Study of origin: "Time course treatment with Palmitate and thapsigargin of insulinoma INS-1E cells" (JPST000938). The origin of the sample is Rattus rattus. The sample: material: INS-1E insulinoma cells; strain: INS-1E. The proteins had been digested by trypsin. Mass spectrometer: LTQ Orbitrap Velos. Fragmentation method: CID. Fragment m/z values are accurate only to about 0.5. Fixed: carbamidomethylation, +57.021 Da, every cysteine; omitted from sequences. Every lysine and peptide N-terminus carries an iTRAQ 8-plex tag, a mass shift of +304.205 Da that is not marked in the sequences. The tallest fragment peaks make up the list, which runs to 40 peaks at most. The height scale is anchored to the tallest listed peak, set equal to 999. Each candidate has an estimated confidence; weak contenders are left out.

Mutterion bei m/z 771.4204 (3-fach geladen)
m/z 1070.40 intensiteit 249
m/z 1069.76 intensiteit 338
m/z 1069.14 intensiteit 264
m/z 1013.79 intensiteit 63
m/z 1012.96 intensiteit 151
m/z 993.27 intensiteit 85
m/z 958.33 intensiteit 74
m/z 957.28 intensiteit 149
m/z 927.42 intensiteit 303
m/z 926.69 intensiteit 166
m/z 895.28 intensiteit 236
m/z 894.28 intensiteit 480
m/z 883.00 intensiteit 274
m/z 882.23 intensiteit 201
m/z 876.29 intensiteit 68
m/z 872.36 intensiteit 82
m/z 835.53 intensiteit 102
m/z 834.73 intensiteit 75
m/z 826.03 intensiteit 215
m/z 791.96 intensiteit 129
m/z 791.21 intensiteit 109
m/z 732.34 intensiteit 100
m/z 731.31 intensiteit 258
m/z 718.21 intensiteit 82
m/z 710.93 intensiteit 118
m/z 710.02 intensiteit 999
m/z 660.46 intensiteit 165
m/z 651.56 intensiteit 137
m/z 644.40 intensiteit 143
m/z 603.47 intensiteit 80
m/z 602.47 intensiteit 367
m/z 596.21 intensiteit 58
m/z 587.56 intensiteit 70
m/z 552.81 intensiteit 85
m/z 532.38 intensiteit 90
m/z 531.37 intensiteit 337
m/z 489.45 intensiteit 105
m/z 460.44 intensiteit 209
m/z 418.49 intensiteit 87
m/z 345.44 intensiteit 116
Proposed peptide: IALPEEFSQVYSLADGIR
Assignment confidence: confident
Share of listed intensity explained: 66%
Cleavages seen: 12 of 17
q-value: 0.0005
Residues the ladder does not order: P4-Q9
Interpreted peaks: {"b(10) 2+": 710.02, "y(8)": 894.28, "b(3)": 602.47, "b(17) 2+": 1069.76, "y(5)": 531.37, "b(14) 2+": 927.42, "y(7)": 731.31, "y(8) isotope": 895.28, "b(12)-H2O 2+": 826.03, "y(4)": 460.44, "b(9) 2+": 660.46, "b(16) 2+": 1012.96, "y(6)": 644.40, "b(9)-H2O 2+": 651.56, "y(3)": 345.44, "b(2)": 489.45, "y(7) isotope": 732.34, "y(5) isotope": 532.38, "b(1)": 418.49, "b(3) isotope": 603.47}